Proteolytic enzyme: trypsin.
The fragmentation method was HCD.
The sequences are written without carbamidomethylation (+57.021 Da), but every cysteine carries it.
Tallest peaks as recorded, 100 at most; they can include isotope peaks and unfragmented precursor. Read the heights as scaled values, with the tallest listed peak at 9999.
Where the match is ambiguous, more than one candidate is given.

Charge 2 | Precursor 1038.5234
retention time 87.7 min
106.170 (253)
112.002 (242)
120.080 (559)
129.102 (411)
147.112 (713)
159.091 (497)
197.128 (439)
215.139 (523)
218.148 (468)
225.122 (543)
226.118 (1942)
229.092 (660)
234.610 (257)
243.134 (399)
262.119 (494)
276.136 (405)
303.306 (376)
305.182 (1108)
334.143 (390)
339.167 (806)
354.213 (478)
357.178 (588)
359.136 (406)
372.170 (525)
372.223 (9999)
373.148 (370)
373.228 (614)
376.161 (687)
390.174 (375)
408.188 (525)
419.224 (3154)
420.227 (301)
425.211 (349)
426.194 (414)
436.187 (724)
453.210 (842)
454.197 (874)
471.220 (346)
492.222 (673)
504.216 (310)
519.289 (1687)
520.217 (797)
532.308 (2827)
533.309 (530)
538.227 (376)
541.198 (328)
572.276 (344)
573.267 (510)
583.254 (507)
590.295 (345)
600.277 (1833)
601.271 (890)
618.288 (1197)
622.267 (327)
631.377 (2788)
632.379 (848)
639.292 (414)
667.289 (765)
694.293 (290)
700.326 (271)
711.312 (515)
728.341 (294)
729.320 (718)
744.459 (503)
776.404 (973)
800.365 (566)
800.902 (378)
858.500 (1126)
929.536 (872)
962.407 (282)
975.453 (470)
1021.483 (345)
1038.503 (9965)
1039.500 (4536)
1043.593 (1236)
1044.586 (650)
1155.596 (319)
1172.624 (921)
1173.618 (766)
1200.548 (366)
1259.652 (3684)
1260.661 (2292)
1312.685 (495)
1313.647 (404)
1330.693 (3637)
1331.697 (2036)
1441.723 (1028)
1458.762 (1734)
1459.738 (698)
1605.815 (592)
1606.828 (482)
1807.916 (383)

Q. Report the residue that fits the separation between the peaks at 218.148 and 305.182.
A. The spacing comes out at 87.034. That corresponds to serine (S), residue mass 87.032.

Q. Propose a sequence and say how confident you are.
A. ELNNFQASENANIVINSAK - almost certain

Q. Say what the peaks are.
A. 120.080 immonium F, 129.102 y1-18, 147.112 y1, 215.139 a2, 218.148 y2, 225.122 b2-18, 229.092 int NN, 243.134 b2, 262.119 int NF, 276.136 int FQ, 305.182 y3, 339.167 b3-18, 357.178 b3, 376.161 int NNF, 390.174 int NFQ, 419.224 y4, 420.227 y4 13C, 453.210 b4-18, 454.197 b4-17, 471.220 b4, 504.216 int NNFQ, 532.308 y5, 533.309 y5 13C, 590.295 a5, 600.277 b5-18, 618.288 b5, 631.377 y6, 632.379 y6 13C, 728.341 b6-18, 729.320 b6-17, 744.459 y7, 800.365 b7-17, 858.500 y8, 929.536 y9, 1043.593 y10, 1155.596 y11-17, 1172.624 y11, 1173.618 y11 13C, 1259.652 y12, 1260.661 y12 13C, 1312.685 y13-18, 1330.693 y13, 1331.697 y13 13C, 1441.723 y14-17, 1458.762 y14, 1605.815 y15, 1606.828 y15 13C

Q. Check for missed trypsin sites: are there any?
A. None.

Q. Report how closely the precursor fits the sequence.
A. m/z (calc) = 1038.5214; error = +1.9 ppm.

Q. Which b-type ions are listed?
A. b2, b3, b4 and b5.

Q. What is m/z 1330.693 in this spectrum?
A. What appears at m/z 1330.693 is y13, namely the last 13 residues (ASENANIVINSAK), charge 1+.